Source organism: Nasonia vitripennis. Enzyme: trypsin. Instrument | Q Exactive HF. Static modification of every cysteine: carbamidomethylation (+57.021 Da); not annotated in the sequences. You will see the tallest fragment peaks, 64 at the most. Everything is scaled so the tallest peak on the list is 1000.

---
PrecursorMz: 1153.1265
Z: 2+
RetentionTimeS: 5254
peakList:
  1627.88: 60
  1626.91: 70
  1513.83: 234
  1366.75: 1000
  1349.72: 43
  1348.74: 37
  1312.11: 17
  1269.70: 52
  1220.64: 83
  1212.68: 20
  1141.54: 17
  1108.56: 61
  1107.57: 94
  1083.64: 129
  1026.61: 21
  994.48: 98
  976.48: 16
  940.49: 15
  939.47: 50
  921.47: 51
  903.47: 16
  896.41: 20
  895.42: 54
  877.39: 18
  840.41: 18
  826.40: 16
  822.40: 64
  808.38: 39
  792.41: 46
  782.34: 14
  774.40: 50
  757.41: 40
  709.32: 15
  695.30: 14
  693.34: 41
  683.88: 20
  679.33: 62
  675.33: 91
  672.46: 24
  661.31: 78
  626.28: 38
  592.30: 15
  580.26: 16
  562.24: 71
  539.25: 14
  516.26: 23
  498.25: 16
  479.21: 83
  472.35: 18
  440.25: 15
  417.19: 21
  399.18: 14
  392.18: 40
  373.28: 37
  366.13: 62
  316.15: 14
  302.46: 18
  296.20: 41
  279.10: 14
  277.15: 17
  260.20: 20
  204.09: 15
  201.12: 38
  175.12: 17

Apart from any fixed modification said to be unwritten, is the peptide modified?
No, none.

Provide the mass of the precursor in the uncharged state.
Multiplying (m/z − 1.00728) by 2 gives a neutral mass of 2304.238 Da.

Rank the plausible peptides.
VTLSDYLFPGEGPQESLVLLK
Assignment confidence: good, 90%

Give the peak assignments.
1366.75 → y13
1513.83 → y14
1083.64 → y10
479.21 → int LSDY
661.31 → b6-H2O
1626.91 → y15
679.33 → b6
366.13 → int SDY
1269.70 → y12
921.47 → b8-H2O
939.47 → b8
774.40 → b7-H2O
792.41 → b7
1349.72 → y13-NH3
296.20 → b3-H2O
392.18 → int DYL
757.41 → y14²⁺
201.12 → b2
1348.74 → y13-H2O
373.28 → y3
672.46 → y6
516.26 → b5
1026.61 → y9
417.19 → int TLSD
260.20 → y2
1212.68 → y11
683.88 → y13²⁺
472.35 → y4
277.15 → int YL
316.15 → int LSD
279.10 → int DY
539.25 → int DYLF

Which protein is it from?
Protein odr-4 homolog (100121663, A0A7M7LJK0), residues 368 to 388.